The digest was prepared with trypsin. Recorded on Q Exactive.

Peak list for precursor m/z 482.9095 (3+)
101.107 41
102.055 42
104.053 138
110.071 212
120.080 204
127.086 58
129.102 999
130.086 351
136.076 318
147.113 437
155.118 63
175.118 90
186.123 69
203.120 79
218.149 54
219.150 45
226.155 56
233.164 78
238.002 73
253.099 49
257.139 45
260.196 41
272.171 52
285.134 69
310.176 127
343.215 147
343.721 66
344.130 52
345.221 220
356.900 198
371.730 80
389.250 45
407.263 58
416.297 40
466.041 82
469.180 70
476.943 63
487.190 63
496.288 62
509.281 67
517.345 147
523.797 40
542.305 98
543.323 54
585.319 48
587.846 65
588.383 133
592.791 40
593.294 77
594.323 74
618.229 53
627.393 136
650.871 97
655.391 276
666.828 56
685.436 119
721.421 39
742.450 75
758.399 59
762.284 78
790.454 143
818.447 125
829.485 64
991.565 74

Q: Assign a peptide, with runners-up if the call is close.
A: HFN(deam)SMSGPATLRK
Estimated probability: 95%

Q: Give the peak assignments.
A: 147.113 y1 | 416.297 y3 | 517.345 y4 | 588.383 y5 | 685.436 y6 | 343.215 y6++ | 742.450 y7 | 371.730 y7++ | 829.485 y8 | 285.134 b2 | 487.190 b4 | 618.229 b5 | 762.284 b7 | 129.102 y1-H2O | 130.086 y1-NH3 | 469.180 b4-H2O | 344.130 b6-H2O++ | 257.139 a2 | 101.107 Imm-K | 104.053 Imm-M | 110.071 Imm-H | 120.080 Imm-F

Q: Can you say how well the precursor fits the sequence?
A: We calculate m/z 482.9101, so the error is -1.3 ppm.

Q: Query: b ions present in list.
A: b2, b4, b5 and b7.